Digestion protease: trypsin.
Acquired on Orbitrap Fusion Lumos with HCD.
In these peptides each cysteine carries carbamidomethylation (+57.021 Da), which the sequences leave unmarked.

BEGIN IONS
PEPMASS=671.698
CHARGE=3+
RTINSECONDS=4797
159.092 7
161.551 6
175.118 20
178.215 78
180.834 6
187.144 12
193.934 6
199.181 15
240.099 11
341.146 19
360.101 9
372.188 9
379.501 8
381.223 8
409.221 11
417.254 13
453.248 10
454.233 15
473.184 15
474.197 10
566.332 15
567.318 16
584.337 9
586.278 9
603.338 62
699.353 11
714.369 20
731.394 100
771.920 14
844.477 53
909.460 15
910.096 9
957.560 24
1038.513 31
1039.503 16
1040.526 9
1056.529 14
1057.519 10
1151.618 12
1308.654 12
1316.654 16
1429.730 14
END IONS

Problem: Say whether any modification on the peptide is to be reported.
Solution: Yes. Modification list: a diglycine remnant of ubiquitin on K14.

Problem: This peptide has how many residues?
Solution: Residue count: 15.

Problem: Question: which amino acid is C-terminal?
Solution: R = arginine.

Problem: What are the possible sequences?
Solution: QQTIILDDELIQWK[GG]R - confident, 99%

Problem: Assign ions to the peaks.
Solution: {"159.092": "immonium W", "175.118": "y1", "240.099": "b2-NH3", "341.146": "b3-NH3", "360.101": "int. DDE", "417.254": "y2", "453.248": "b4-H2O", "454.233": "b4-NH3", "473.184": "int. LDDE", "566.332": "b5-H2O", "567.318": "b5-NH3", "584.337": "b5", "603.338": "y3", "714.369": "y4-NH3", "731.394": "y4", "771.920": "y11++", "844.477": "y5", "909.460": "b8-H2O", "957.560": "y6", "1038.513": "b9-H2O", "1039.503": "b9-NH3", "1056.529": "b9", "1316.654": "y9", "1429.730": "y10"}